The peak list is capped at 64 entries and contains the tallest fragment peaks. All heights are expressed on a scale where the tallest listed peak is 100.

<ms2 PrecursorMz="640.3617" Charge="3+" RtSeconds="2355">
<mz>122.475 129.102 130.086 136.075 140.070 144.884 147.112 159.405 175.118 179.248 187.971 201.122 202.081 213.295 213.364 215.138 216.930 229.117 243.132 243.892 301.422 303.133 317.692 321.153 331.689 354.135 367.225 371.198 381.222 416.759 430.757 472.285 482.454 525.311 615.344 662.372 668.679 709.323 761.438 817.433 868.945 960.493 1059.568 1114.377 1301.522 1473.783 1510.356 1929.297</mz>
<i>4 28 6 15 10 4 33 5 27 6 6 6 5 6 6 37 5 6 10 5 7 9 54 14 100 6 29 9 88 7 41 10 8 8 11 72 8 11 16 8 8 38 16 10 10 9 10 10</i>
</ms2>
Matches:
- LSRPAHVVVSNGEVEVVK	high
Mods: none
Calculated mass: 1918.0636 Da
Precursor mass error: -0.2 ppm
Matched intensity: 54%
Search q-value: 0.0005
From protein: DnaJ-related protein SCJ1 (SCJ1, P25303)
Residues: 323-340
Observed mass: 1918.063 Da
Order not fixed by the main ion series: L1-S2, R3-A5, S10-V17
Assigned peaks: 129.102 -> y1-H2O | 130.086 -> y1-NH3 | 147.112 -> y1 | 201.122 -> b2 | 202.081 -> SN internal | 229.117 -> EV internal | 331.689 -> b6(2+) | 381.222 -> b7(2+) | 430.757 -> b8(2+) | 525.311 -> b5 | 662.372 -> b6 | 761.438 -> b7 | 960.493 -> y9 | 1059.568 -> y10

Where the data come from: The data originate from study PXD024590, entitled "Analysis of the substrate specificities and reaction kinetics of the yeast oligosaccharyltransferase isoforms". The sample material stems from Saccharomyces cerevisiae. Immunopurified OST complexes (Ost4-1D4 tag) digested by FASP with trypsin; for site occupancy, peptides deglycosylated with EndoH; C18 ZipTip desalting; nanoLC C18 on Q Exactive, HCD data-dependent MS/MS (400–2000 m/z for occupancy, 800–2000 m/z for glycoprofiling). Recorded for this sample: strain: BY4742 derivative; material: purified oligosaccharyltransferase complex; genotype: OST3 complex only (ost6 deletion, OST3 overexpression, OST4-1D4 tag); extract: tryptic peptides, EndoH deglycosylated. The enzyme used for digestion was trypsin. Acquired on Q Exactive with HCD.